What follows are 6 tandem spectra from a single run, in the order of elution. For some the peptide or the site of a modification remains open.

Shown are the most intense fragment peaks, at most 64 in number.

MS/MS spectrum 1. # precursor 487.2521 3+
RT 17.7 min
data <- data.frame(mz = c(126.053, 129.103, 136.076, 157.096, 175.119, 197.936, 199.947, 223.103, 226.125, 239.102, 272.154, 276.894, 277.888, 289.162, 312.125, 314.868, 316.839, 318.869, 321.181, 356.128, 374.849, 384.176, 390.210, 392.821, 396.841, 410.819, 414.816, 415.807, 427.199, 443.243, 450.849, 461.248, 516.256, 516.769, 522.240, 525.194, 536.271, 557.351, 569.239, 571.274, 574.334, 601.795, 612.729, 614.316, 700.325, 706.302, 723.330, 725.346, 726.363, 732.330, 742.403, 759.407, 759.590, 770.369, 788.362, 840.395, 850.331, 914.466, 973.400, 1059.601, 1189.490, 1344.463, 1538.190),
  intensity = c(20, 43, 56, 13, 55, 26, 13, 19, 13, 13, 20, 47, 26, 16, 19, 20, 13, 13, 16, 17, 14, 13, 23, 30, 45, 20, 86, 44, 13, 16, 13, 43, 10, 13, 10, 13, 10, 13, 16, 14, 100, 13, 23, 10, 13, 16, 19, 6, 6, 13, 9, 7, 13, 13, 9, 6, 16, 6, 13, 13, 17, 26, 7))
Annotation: y1 +R 175.119; y2 +N 289.162; y3 +T 390.210; y4 +A 461.248; y5 +L 574.334; b6 700.325
Possible sequences:
* KVDENNSVLATNR (0.99)
Calculated mass: 1458.7427 Da
Matched intensity: 19%
Source protein: SsrA-binding protein (smpB, Q8NS75)

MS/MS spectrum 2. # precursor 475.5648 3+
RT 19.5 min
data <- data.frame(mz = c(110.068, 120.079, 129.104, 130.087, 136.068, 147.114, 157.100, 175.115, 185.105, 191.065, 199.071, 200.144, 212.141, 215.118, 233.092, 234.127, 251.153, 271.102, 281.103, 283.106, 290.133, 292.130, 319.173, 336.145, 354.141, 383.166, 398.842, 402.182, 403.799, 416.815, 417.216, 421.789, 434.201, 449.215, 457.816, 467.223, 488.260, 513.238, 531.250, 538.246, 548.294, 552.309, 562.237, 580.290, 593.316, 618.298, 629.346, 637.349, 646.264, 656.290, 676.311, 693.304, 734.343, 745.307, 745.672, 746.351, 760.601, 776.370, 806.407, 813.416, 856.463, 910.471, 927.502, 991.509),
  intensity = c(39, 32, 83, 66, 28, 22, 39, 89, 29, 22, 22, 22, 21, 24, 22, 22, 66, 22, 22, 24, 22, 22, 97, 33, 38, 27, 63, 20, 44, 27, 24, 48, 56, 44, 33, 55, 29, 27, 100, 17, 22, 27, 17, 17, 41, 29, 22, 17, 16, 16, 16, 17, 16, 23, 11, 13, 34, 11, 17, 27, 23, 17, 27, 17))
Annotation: y3 +SGR 319.173; y4 +D 434.201; y5 +P 531.250; y12++ 656.290; b2 +IH 251.153; b4 +TD 467.223; y2-NH3 215.118; y5-H2O 513.238; b4-H2O 449.215; internal HTD 354.141; imm. H 110.068
Possible sequences:
* IHTDLAQDPDSGR (0.99)
Calculated mass: 1423.6692 Da
Matched intensity: 28%
Source protein: Hypothetical membrane protein (Cgl2092, Q8NNU0)

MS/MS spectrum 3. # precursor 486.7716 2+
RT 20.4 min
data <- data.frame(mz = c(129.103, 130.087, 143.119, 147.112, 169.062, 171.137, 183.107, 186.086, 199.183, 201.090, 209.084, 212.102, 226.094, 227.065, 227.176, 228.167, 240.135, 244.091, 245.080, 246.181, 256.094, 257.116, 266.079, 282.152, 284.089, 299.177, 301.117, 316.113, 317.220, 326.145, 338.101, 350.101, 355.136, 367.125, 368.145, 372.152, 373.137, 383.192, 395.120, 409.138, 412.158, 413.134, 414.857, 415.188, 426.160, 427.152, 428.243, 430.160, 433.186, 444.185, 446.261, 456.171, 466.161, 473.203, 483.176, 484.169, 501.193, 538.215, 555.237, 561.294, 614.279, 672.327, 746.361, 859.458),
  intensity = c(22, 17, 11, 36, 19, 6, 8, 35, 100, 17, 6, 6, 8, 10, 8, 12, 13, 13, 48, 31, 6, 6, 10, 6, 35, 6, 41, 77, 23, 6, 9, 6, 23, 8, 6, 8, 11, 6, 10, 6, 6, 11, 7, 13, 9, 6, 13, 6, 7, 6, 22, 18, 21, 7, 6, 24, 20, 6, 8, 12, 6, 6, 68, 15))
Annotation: y1 +K 147.112; y2 +V 246.181; y3 +A 317.220; y4 +E 446.261; y5 +D 561.294; y7 +GQ 746.361; y8 +I 859.458; b2 +II 227.176; y1-H2O 129.103; y1-NH3 130.087; y4-H2O 428.243; y6-NH3 672.327; a2 199.183; internal GQD 301.117; internal DEA 316.113; internal QDE 373.137; internal GQDE 430.160
Possible sequences:
* IIGQDEAVK (0.99)
Calculated mass: 971.5288 Da
Matched intensity: 48%
Source protein: ATPases with chaperone activity, ATP-binding subunit (Cgl2678, Q8NMA0)

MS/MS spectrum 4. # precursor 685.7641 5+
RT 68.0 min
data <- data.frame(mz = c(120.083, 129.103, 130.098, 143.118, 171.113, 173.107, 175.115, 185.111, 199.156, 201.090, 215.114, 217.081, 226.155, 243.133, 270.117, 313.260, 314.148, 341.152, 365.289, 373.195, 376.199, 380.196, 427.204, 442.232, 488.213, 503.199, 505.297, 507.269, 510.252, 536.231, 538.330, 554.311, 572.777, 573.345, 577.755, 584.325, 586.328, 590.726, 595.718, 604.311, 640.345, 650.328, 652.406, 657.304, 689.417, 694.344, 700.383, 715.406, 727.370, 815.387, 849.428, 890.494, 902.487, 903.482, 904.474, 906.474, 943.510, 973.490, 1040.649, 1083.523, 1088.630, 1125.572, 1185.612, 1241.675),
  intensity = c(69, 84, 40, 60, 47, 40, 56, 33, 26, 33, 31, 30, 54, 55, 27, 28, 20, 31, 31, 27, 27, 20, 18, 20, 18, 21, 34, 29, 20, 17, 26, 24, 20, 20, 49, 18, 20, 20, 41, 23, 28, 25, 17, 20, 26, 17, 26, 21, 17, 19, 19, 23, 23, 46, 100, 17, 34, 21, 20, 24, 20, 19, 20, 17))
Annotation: y4 505.297; y6 +AI 689.417; b2 +VA 171.113; y1-H2O 129.103; a2 143.118; imm. F 120.083
Possible sequences:
* VAEPKPSKLELFNQALSEANNGPTAEAITEKK (0.60)

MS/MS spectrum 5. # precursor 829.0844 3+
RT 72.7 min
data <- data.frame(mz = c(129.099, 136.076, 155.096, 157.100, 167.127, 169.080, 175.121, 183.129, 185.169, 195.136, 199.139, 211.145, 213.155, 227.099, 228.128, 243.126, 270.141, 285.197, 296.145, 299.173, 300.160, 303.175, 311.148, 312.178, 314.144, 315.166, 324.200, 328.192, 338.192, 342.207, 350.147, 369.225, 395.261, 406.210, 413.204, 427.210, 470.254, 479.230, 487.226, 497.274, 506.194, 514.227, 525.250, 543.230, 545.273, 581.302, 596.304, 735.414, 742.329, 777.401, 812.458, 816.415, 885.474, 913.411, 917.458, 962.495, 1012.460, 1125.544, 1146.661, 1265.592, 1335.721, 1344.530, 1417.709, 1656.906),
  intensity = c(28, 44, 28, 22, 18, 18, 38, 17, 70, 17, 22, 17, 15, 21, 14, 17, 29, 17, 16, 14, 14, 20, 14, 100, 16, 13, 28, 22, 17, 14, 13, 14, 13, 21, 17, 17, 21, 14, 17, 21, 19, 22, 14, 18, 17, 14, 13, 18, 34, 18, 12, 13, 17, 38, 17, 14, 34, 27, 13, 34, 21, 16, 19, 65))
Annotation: y1 +R 175.121; y2 +H 312.178; y3 +D 427.210; y4 +S 514.227; y6 +PM 742.329; y8 +GN 913.411; y9 +V 1012.460; y10 +I 1125.544; b3 +LVE 342.207; b9 962.495; y5-H2O++ 314.144; b3-H2O 324.200; a2 185.169; imm. Y 136.076
Possible sequences:
* LVEGYGLTETSPIIVGNPMSDHR (0.90)
Calculated mass: 2484.2319 Da
Matched intensity: 35%
Source protein: Acyl-CoA synthetases (AMP-forming)/AMP-acid ligases II (Cgl0400, Q8NTA7)

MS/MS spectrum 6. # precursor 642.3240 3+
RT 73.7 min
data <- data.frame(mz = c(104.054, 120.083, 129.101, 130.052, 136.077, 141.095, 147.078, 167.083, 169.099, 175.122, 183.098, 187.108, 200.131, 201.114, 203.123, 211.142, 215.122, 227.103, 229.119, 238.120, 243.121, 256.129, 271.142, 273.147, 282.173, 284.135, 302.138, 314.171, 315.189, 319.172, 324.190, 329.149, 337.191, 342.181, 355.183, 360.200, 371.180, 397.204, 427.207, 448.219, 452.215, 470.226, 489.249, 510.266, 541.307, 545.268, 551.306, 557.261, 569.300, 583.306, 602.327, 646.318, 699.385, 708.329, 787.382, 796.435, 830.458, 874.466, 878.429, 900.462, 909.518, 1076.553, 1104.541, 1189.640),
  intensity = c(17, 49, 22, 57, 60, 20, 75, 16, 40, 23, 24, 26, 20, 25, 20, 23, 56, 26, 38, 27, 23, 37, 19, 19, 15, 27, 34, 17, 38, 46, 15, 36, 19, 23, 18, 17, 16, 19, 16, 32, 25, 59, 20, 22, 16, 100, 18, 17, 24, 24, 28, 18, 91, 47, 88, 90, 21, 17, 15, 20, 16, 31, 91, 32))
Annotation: y1 +R 175.122; y3 +GS 319.172; y4 +E 448.219; y5 +P 545.268; y6 +Y 708.329; y8 +GI 878.429; b7 787.382; b8 +L 900.462; b10 +FG 1104.541; a2 203.123; a10 1076.553; imm. M 104.054; imm. F 120.083; imm. Y 136.077
Possible sequences:
* MVLDRGDLFGIYPEGSR (0.99)
Calculated mass: 1923.9513 Da
Matched intensity: 31%
Source protein: 1-acyl-sn-glycerol-3-phosphate acyltransferase (Cgl2184, H7C6C4)

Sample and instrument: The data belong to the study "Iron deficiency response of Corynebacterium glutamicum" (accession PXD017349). Organism of origin: Corynebacterium glutamicum ATCC 13032. The peptides come from proteins digested with trypsin. Mass spectrometer used: TripleTOF 6600.